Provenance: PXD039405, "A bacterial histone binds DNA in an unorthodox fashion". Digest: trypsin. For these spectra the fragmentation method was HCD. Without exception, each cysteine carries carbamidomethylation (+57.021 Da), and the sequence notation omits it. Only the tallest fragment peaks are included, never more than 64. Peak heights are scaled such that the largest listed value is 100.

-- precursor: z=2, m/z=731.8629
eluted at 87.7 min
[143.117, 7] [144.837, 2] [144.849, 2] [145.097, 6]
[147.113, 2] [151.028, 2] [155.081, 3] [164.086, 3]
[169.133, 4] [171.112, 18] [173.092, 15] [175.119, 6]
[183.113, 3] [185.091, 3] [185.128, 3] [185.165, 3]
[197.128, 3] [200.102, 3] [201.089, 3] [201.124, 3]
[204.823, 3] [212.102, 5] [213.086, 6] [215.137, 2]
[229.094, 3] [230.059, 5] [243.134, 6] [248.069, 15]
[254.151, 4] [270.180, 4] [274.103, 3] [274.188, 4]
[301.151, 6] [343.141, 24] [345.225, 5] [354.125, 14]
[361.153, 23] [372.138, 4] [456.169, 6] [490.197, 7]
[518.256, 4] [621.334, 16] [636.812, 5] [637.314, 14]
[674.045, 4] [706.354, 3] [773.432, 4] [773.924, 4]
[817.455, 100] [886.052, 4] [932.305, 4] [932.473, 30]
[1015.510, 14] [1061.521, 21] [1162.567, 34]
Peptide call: TAQTEDPVFEAVR
Estimated confidence: near certain, 99%
Modified residues: none; Calculated monoisotopic mass: 1461.7100 Da; Precursor mass error: +0.9 ppm; Backbone bonds with an ion: 9 of 12; Protein: Ankyrin domain protein (ankB, Q6MPP9); Organism: Bdellovibrio bacteriovorus; Stretches of unproven order: T1-A2, P7-V8, F9-E10
Peak labels: 175.12: y1, 274.19: y2, 345.23: y3, 621.33: y5, 817.46: y7, 932.47: y8, 1061.52: y9, 1162.57: y10, 173.09: b2, 301.15: b3, 636.81: y11-H2O++, 637.31: y11-NH3++, 155.08: b2-H2O, 145.10: a2, 143.12: internal AV-CO, 169.13: internal PV-CO, 171.11: internal AV, 185.09: internal DP-CO, 197.13: internal PV, 200.10: internal AQ, 213.09: internal DP